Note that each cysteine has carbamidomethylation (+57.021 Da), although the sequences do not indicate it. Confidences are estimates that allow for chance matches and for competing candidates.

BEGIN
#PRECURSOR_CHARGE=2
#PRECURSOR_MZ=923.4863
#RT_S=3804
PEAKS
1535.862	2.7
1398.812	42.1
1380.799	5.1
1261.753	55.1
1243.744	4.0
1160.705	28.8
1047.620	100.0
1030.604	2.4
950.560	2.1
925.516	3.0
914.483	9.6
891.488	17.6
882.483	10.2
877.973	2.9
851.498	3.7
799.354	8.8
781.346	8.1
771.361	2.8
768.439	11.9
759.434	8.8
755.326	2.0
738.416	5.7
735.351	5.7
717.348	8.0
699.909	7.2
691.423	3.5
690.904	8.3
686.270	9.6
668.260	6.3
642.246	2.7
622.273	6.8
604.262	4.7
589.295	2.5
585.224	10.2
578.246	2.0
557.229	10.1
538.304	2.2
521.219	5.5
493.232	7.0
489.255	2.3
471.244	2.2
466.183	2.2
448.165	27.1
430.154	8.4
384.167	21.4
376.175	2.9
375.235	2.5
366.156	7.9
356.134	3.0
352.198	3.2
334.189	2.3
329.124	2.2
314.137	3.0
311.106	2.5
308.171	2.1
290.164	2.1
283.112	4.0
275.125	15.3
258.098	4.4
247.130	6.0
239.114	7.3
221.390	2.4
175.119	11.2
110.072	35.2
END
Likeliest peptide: M[+15.9949]YHHTIPVISLYSLR [near certain, 99%]
Modified residues: oxidation on M1
Elemental formula: C85H132N22O22S
Error: -1.5 ppm
Backbone bonds with an ion: 11 of 14
Species: Homo sapiens
Measured neutral mass: 1844.958 Da
Order not shown by the fragments: M1-Y2, S10-L11, S13-L14
Labelled peaks: y1 (175.119) | y3 (375.235) | y4 (538.304) | y6 (738.416) | y7 (851.498) | y8 (950.560) | y9 (1047.620) | y10 (1160.705) | y11 (1261.753) | y12 (1398.812) | y12^2+ (699.909) | y13 (1535.862) | y13^2+ (768.439) | b2 (311.106) | b3 (448.165) | b4 (585.224) | b5 (686.270) | b6 (799.354) | y11-18 (1243.744) | y12-18 (1380.799) | y12-18^2+ (690.904) | y13-18^2+ (759.434) | b3-64 (384.167) | b3-18 (430.154) | b5-64 (622.273) | b5-18 (668.260) | b6-18 (781.346) | b10-18^2+ (589.295) | a2 (283.112) | a4 (557.229) | a6 (771.361) | precursor-64^2+ (891.488) | precursor-18^2+ (914.483) | internal HT (239.114) | internal HH-28 (247.130) | internal HH (275.125) | internal HTI-18 (334.189) | internal HTI (352.198) | internal HHT (376.175) | internal HHTI (489.255) | immonium H (110.072)

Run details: The sample comes from Homo sapiens. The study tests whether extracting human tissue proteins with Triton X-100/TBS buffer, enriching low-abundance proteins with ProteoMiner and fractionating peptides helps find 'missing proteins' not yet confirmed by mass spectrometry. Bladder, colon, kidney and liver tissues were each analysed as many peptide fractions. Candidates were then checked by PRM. Digestion of the proteins employed trypsin. The method of fragmentation was HCD.